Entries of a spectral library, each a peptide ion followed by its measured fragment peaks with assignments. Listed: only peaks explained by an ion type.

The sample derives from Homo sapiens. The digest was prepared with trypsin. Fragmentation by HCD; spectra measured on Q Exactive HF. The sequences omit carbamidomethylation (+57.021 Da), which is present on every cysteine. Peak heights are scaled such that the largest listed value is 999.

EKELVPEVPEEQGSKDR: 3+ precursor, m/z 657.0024
[101.071, 99] "imm. Q"
[102.055, 151] "a1"
[175.119, 418] "y1"
[240.134, 424] "b2-H2O"
[258.146, 188] "b2"
[326.171, 416] "internal VPE"
[369.177, 138] "b3-H2O"
[387.186, 132] "b3"
[482.261, 118] "b4-H2O"
[523.249, 591] "y9²⁺"
[562.290, 114] "y5"
[572.781, 144] "y10²⁺"
[581.329, 152] "b5-H2O"
[599.339, 134] "b5"
[685.832, 743] "y12²⁺"
[819.385, 163] "y7"
[1045.492, 999] "y9"
Estimated confidence: firm

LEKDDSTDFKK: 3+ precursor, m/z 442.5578
[101.107, 48] "imm. K"
[102.055, 77] "imm. E"
[120.081, 87] "imm. F"
[129.102, 999] "y1-H2O"
[130.086, 381] "y1-NH3"
[147.113, 595] "y1"
[215.139, 135] "a2"
[243.134, 62] "b2"
[275.208, 73] "y2"
[422.276, 74] "y3"
[537.303, 89] "y4"
[542.270, 52] "y9²⁺"
[597.786, 58] "y10-H2O²⁺"
[955.441, 88] "y8"
Estimated confidence: firm

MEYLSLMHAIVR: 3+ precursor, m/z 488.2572
[102.055, 91] "imm. E"
[104.053, 999] "imm. M"
[110.072, 325] "imm. H"
[136.076, 871] "imm. Y"
[173.128, 193] "internal LS-CO"
[175.119, 203] "y1"
[201.122, 226] "internal LS"
[233.095, 817] "a2"
[249.159, 466] "internal YL-CO"
[261.090, 502] "b2"
[265.118, 266] "internal EY-CO"
[274.189, 61] "y2"
[275.102, 72] "internal EY-H2O"
[277.154, 193] "internal YL"
[293.112, 149] "internal EY"
[298.186, 263] "y5²⁺"
[363.709, 108] "y6²⁺"
[387.270, 146] "y3"
[420.250, 91] "y7²⁺"
[458.309, 416] "y4"
[463.764, 428] "y8²⁺"
[520.307, 236] "y9²⁺"
[595.369, 567] "y5"
[601.834, 144] "y10²⁺"
[726.404, 416] "y6"
[839.487, 253] "y7"
[926.522, 668] "y8"
[1039.595, 165] "y9"
Estimated confidence: firm

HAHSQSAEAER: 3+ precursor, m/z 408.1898
[101.071, 333] "imm. Q"
[102.055, 287] "imm. E"
[110.071, 617] "imm. H"
[112.087, 172] "imm. R-NH3"
[158.093, 205] "y1-NH3"
[173.585, 210] "b3²⁺"
[175.119, 999] "y1"
[209.104, 294] "b2"
[281.130, 165] "b5²⁺"
[315.642, 355] "b6-H2O²⁺"
[324.645, 272] "b6²⁺"
[328.152, 574] "b3-H2O"
[346.163, 233] "b3"
[351.165, 160] "b7-H2O²⁺"
[375.198, 391] "y3"
[504.238, 574] "y4"
[575.274, 461] "y5"
[662.307, 587] "y6"
Estimated confidence: firm

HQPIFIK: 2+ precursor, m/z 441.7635
[101.071, 68] "imm. Q"
[110.072, 296] "imm. H"
[120.081, 999] "imm. F"
[129.102, 221] "y1-H2O"
[130.086, 132] "y1-NH3"
[147.113, 199] "y1"
[249.099, 49] "b2-NH3"
[266.124, 118] "b2"
[358.213, 34] "internal PIF"
[476.260, 29] "b4"
[617.406, 52] "y5"
[623.325, 32] "b5"
Estimated confidence: good